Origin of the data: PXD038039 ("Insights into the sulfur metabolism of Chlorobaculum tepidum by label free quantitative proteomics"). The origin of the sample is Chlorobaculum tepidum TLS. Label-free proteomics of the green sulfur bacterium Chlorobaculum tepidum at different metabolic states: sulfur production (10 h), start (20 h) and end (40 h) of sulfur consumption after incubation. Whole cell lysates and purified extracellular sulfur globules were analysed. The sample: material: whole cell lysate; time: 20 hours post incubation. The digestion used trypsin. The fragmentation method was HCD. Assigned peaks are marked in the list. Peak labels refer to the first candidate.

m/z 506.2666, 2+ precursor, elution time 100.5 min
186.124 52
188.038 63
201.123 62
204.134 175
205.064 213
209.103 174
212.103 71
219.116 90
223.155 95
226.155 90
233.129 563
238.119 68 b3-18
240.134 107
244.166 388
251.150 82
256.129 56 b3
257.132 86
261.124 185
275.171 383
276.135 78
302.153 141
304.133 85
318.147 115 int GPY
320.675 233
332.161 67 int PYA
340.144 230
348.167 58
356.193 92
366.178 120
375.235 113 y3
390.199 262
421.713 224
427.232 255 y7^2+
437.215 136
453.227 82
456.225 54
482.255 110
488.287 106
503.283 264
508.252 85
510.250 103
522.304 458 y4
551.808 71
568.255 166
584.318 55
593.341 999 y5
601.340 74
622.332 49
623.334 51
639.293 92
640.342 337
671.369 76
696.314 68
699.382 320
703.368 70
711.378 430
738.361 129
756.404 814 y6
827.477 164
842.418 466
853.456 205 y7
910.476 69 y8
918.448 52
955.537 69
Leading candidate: TGPYAFSLR, firm
Calculated mass: 1010.5185 Da
Error: +0.1 ppm
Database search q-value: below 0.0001
Protein: POTRA domain-containing protein (CT1669, Q8KBW3)
Observed mass: 1010.519 Da